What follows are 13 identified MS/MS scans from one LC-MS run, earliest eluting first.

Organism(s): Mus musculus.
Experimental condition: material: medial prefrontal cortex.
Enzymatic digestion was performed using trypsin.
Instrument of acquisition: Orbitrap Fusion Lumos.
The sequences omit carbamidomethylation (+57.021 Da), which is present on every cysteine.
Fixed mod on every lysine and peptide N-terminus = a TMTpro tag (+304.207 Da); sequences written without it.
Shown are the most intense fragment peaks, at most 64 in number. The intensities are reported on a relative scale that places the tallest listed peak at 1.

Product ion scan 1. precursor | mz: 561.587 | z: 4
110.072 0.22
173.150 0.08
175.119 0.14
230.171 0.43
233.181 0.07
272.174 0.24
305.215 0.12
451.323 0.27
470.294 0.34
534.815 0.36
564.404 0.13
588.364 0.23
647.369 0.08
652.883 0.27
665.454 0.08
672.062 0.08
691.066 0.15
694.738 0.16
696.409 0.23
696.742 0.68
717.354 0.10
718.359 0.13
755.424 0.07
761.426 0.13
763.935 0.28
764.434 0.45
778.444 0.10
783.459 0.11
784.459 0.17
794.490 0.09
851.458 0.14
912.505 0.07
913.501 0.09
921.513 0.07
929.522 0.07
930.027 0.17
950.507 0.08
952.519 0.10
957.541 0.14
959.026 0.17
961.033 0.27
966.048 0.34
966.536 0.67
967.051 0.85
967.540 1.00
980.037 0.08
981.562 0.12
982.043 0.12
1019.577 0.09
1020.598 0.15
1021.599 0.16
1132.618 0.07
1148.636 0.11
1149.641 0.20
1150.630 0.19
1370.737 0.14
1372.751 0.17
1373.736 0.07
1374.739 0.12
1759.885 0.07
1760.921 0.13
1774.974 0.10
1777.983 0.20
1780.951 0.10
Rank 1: SKDEPQRETLK
Estimated probability: 99%
Alternatives: none in contention
Modifications: only the fixed ones
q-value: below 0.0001
Measured neutral mass: 2242.319 Da
Ion assignments: intact tag (305.215), y1 (451.323), b3²⁺ (470.294), b4²⁺ (534.815), y2 (564.404), y7²⁺ (588.364), b6²⁺ (647.369), y8²⁺ (652.883), y3 (665.454), y4 (794.490), b5-NH3 (1148.636), b10-H2O (1774.974)

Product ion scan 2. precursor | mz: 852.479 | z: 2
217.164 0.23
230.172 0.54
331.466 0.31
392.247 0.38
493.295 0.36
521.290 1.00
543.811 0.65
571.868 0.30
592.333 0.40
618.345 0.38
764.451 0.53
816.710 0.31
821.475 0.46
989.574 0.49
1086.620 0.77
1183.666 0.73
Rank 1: SEPPPAGPSEK
Estimated probability: 99%
Alternatives: none in contention
Modifications: only the fixed ones
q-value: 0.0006
Measured neutral mass: 1702.943 Da
Ion assignments: b1 (392.247), a2 (493.295), b2 (521.290), y8²⁺ (543.811), y9²⁺ (592.333), b3 (618.345), y4 (764.451), y5 (821.475), y7 (989.574), y8 (1086.620), y9 (1183.666)

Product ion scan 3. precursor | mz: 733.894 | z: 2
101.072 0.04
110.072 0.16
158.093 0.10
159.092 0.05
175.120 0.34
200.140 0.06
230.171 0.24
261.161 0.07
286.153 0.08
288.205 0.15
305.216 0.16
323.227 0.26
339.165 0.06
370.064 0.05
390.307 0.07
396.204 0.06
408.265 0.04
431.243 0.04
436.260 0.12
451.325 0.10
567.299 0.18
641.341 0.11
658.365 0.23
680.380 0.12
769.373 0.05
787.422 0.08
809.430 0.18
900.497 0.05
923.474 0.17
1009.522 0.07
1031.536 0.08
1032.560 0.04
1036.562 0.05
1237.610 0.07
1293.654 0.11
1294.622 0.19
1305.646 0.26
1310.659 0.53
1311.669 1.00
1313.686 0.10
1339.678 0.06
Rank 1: MMLENLQQR
Estimated probability: 99%
Alternatives: none in contention
Modifications: only the fixed ones
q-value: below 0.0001
Measured neutral mass: 1465.773 Da
Ion assignments: imm. Q (101.072), y1-NH3 (158.093), y1 (175.120), y2-NH3 (286.153), intact tag (305.216), a1 (408.265), y3 (431.243), b1 (436.260), b2 (567.299), y5-NH3 (641.341), y5 (658.365), b3 (680.380), y6 (787.422), b4 (809.430), y7 (900.497), b5 (923.474), y8 (1031.536), b6 (1036.562)

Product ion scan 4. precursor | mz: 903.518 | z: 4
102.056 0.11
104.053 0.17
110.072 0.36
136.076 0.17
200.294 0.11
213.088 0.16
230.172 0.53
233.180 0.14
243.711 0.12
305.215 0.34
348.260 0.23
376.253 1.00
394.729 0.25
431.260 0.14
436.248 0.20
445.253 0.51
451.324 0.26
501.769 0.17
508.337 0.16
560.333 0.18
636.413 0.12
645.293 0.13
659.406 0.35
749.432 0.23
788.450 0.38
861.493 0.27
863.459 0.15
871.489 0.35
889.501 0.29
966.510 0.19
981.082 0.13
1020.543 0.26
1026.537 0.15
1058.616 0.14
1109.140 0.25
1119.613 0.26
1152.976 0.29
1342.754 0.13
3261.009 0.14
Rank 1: APSVETMVLYTGEKPSEKDQGK
Estimated probability: 90%
Alternatives: none in contention
Modifications: only the fixed ones
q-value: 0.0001
Measured neutral mass: 3610.043 Da
Ion assignments: imm. E (102.056), imm. M (104.053), imm. Y (136.076), intact tag (305.215), a1 (348.260), b1 (376.253), TMVL internal (445.253), y1 (451.324), y2 (508.337), b3 (560.333), PSVETM internal (645.293), b4 (659.406), b5 (788.450), b6-H2O (871.489), b6 (889.501), b7 (1020.543), b8 (1119.613)

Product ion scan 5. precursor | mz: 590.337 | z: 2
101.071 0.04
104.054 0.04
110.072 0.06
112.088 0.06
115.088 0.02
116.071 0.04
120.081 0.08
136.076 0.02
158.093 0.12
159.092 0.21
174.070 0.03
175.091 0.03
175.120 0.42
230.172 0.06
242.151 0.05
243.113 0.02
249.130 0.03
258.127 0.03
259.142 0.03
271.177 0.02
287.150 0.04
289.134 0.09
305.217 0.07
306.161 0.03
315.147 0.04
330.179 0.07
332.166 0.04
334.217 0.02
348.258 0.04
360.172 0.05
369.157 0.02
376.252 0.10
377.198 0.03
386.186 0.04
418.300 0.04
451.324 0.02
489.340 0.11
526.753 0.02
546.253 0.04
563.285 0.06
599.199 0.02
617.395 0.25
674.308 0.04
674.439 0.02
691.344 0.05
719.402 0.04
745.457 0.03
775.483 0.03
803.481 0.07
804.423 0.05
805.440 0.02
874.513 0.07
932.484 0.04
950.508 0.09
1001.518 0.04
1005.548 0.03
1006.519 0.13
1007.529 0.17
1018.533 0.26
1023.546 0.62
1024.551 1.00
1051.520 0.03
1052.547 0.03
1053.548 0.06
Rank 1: ALQWAMR
Estimated probability: 99%
Alternatives: none in contention
Modifications: only the fixed ones
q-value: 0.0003
Measured neutral mass: 1178.659 Da
Ion assignments: imm. Q (101.071), imm. M (104.054), imm. R-NH3 (112.088), y1-NH3 (158.093), imm. W (159.092), y1 (175.120), y2-NH3 (289.134), intact tag (305.217), y2 (306.161), a1 (348.258), y3-NH3 (360.172), b1 (376.252), y3 (377.198), QWA internal (386.186), b2 (489.340), y4-NH3 (546.253), y4 (563.285), b3 (617.395), y5-NH3 (674.308), y5 (691.344), a4 (775.483), b4 (803.481), y6 (804.423), b5 (874.513), b6 (1005.548)

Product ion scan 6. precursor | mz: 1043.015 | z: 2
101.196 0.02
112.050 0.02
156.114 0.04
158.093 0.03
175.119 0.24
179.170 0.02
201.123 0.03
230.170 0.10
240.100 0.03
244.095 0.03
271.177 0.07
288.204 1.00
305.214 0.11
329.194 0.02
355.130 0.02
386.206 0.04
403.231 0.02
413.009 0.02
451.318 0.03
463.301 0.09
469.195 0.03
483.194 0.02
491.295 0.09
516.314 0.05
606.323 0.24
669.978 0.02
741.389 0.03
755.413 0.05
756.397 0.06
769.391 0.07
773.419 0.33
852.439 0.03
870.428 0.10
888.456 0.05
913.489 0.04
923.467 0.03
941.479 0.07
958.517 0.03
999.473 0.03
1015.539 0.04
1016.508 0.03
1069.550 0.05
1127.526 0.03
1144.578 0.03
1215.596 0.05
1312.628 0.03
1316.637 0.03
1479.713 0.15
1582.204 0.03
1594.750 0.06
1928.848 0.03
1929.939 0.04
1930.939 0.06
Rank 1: WDYTAQQDQELDIR
Estimated probability: 99%
Alternatives: none in contention
Modifications: only the fixed ones
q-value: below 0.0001
Measured neutral mass: 2084.015 Da
Ion assignments: y1-NH3 (158.093), y1 (175.119), QD internal (244.095), y2-NH3 (271.177), y2 (288.204), intact tag (305.214), y3-NH3 (386.206), y3 (403.231), a1 (463.301), b1 (491.295), y4 (516.314), b2 (606.323), a3 (741.389), y6-H2O (755.413), y6-NH3 (756.397), b3 (769.391), y6 (773.419), b4 (870.428), y7 (888.456), b5-H2O (923.467), b5 (941.479), y8-NH3 (999.473), y8 (1016.508), y9-NH3 (1127.526), y9 (1144.578), y10 (1215.596), b8 (1312.628), y11 (1316.637), y12 (1479.713), y13 (1594.750)

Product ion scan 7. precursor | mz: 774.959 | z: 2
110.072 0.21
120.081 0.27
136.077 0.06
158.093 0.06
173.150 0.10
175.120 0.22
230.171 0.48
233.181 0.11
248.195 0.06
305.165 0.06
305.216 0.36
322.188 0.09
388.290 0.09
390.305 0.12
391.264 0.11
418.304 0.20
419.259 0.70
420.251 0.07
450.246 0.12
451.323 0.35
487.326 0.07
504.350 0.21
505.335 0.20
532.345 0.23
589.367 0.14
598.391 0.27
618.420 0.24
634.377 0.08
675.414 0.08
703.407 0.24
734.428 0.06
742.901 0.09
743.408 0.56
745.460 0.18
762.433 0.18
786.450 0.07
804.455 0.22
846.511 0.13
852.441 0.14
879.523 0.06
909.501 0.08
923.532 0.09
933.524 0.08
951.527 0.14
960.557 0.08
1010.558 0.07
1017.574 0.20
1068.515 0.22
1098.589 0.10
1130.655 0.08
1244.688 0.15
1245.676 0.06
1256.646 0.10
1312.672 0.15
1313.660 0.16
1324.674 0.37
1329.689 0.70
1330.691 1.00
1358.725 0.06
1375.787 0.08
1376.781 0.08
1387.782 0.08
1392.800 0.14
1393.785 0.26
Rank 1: NIGNTFFK
Estimated probability: 99%
Alternatives: none in contention
Modifications: only the fixed ones
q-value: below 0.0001
Measured neutral mass: 1547.903 Da
Ion assignments: imm. F (120.081), intact tag (305.216), a1 (391.264), b1 (419.259), y1 (451.323), a2 (504.350), b2 (532.345), b3 (589.367), y2 (598.391), a4 (675.414), b4 (703.407), y3 (745.460), b5-H2O (786.450), b5 (804.455), y4 (846.511), a6 (923.532), b6-H2O (933.524), b6 (951.527), y5 (960.557), y6 (1017.574), b7 (1098.589), y7 (1130.655)

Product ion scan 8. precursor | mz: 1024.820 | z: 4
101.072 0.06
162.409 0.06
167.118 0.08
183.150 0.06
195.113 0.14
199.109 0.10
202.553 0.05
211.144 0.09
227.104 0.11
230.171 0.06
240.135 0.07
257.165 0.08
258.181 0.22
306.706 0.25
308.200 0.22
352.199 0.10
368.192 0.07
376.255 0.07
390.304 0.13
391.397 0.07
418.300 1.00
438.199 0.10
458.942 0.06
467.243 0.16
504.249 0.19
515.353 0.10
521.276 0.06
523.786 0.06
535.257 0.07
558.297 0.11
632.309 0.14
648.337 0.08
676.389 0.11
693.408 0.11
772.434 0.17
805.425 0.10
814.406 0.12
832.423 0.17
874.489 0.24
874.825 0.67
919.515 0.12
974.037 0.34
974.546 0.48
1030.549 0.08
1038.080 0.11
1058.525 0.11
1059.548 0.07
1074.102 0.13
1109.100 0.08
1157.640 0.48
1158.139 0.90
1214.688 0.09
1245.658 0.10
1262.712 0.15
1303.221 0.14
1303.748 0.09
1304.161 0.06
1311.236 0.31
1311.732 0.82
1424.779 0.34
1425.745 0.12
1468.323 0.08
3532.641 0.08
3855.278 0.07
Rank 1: LPPPPDQLSPEPPLPAAQPLTSASTLTRPEVPQPPR
Estimated probability: 90%
Alternatives: none in contention
Modifications: only the fixed ones
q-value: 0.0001
Measured neutral mass: 4095.251 Da
Ion assignments: imm. Q (101.072), PAA internal (240.135), PPL internal (308.200), y3-NH3 (352.199), PAAQ internal (368.192), a1 (390.304), b1 (418.300), PPDQ internal (438.199), PPPPD internal (504.249), b2 (515.353), PPPDQ internal (535.257), PPPPDQ internal (632.309), PPPDQL internal (648.337), y6-NH3 (676.389), y6 (693.408), y7-NH3 (805.425), y25³⁺ (874.489), y25³⁺ M+1 (874.825), y8 (919.515), y18²⁺ (974.037), y18²⁺ M+1 (974.546), y19²⁺ (1038.080), y21²⁺ (1109.100), y22²⁺ (1157.640), y22²⁺ M+1 (1158.139), y24²⁺ (1262.712), y25²⁺ (1311.236), y25²⁺ M+1 (1311.732)

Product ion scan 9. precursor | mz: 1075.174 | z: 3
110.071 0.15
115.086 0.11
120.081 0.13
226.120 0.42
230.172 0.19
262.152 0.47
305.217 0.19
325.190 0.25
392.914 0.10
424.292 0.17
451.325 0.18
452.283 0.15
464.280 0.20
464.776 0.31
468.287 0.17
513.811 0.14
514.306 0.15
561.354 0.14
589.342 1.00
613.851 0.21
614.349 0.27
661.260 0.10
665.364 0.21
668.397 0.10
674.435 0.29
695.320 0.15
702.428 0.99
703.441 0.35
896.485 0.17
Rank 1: FHIPQVAEFYGATECNCSLGNFDSR
Estimated probability: 90%
Alternatives: none in contention
Modifications: only the fixed ones
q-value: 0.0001
Measured neutral mass: 3222.500 Da
Ion assignments: imm. H (110.071), imm. F (120.081), PQ internal (226.120), y2 (262.152), intact tag (305.217), PQV internal (325.190), a1 (424.292), b1 (452.283), b5²⁺ (464.280), b6²⁺ (513.811), a2 (561.354), b2 (589.342), b8²⁺ (613.851), b8²⁺ M+1 (614.349), a3 (674.435), y6 (695.320), b3 (702.428)

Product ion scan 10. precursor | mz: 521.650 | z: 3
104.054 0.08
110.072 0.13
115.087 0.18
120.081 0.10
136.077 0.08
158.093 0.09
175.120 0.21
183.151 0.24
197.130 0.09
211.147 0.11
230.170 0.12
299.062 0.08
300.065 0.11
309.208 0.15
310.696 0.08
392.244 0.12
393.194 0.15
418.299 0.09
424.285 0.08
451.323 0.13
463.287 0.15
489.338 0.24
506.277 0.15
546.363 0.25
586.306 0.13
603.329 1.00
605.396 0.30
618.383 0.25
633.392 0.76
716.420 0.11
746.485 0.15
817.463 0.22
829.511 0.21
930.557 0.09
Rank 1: SAGILTLPIMSR
Estimated probability: 99%
Alternatives: none in contention
Modifications: only the fixed ones
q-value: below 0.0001
Measured neutral mass: 1561.928 Da
Ion assignments: imm. M (104.054), y1-NH3 (158.093), y1 (175.120), LP-CO internal (183.151), LP internal (211.147), b1 (392.244), y3 (393.194), b2 (463.287), y4 (506.277), y5-NH3 (586.306), y5 (603.329), a4 (605.396), b4 (633.392), y6 (716.420), b5 (746.485), y7 (817.463), b6-H2O (829.511), y8 (930.557)

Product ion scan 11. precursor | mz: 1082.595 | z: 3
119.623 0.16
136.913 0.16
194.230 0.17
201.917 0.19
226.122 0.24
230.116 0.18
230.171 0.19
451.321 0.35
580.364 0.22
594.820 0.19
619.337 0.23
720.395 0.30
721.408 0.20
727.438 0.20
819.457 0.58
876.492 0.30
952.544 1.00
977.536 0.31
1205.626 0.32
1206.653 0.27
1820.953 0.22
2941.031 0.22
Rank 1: GQETVGTLDLGGASTQITFLPQFEK
Estimated probability: 90%
Alternatives: none in contention
Modifications: only the fixed ones
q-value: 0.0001
Measured neutral mass: 3244.763 Da
Ion assignments: TQ internal (230.116), y1 (451.321), y2 (580.364), b3 (619.337), b4 (720.395), y3 (727.438), b5 (819.457), y5 (952.544), b7 (977.536), b9 (1205.626)

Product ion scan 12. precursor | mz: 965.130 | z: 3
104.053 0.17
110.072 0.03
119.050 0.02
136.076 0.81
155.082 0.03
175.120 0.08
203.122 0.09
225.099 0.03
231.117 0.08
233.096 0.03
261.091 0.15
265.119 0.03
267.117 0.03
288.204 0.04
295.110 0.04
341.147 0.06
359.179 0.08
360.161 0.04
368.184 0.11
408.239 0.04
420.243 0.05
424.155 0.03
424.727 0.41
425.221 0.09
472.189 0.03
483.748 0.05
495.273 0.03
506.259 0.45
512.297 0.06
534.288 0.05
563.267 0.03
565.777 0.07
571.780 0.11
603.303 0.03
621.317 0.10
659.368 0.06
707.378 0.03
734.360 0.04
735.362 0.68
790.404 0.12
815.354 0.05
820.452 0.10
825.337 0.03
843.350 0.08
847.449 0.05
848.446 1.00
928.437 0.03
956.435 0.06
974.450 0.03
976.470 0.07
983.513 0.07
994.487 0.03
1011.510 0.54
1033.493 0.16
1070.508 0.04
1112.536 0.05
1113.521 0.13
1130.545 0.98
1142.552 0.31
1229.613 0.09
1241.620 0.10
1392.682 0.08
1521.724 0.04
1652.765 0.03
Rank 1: DNSNLYMVMEYVPGGEMFSHLR
Estimated probability: 99%
Alternatives: none in contention
Modifications: only the fixed ones
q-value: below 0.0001
Measured neutral mass: 2892.368 Da
Ion assignments: imm. M (104.053), imm. H (110.072), imm. Y (136.076), PG internal (155.082), y1 (175.120), MV-CO internal (203.122), SH internal (225.099), MV internal (231.117), ME-CO internal (233.096), ME internal (261.091), YM-CO internal (267.117), y2 (288.204), YM internal (295.110), PGGE internal (341.147), VME internal (360.161), y3-NH3 (408.239), b1 (420.243), MEY internal (424.155), PGGEM internal (472.189), y4-NH3 (495.273), y4 (512.297), b2 (534.288), y10²⁺ (565.777), b3-H2O (603.303), b3 (621.317), y5 (659.368), b4 (735.362), y6 (790.404), a5 (820.452), b5 (848.446), y8 (976.470), a6 (983.513), b6-NH3 (994.487), b6 (1011.510), y9 (1033.493), y10-H2O (1112.536), y10-NH3 (1113.521), y10 (1130.545), b7 (1142.552), y11 (1229.613), b8 (1241.620), y12 (1392.682), y13 (1521.724), y14 (1652.765)

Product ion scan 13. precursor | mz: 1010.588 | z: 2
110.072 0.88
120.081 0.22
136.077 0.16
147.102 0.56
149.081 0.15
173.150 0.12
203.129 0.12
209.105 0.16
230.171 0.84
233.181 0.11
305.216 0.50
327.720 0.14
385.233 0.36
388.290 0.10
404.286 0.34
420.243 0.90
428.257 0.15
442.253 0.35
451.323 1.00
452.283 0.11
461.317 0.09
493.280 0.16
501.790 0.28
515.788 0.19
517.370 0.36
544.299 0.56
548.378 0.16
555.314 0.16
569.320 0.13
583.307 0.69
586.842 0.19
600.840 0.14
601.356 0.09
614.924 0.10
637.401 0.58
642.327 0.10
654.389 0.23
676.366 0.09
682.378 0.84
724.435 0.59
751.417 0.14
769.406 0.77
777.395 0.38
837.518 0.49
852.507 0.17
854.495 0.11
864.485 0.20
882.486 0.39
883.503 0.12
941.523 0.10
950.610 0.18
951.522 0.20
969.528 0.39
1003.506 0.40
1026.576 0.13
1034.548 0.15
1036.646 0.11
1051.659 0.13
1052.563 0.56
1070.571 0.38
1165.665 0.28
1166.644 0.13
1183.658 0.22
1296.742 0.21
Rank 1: DYVSLSTILSWK
Estimated probability: 99%
Alternatives: none in contention
Modifications: only the fixed ones
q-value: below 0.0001
Measured neutral mass: 2019.161 Da
Ion assignments: imm. Y (136.077), intact tag (305.216), b1 (420.243), y1 (451.323), a2 (555.314), b2 (583.307), y2 (637.401), a3 (654.389), b3 (682.378), y3 (724.435), b4 (769.406), y4 (837.518), a5 (854.495), b5-H2O (864.485), b5 (882.486), y5 (950.610), b6-H2O (951.522), b6 (969.528), y6 (1051.659), b7-H2O (1052.563), b7 (1070.571), b8 (1183.658), b9 (1296.742)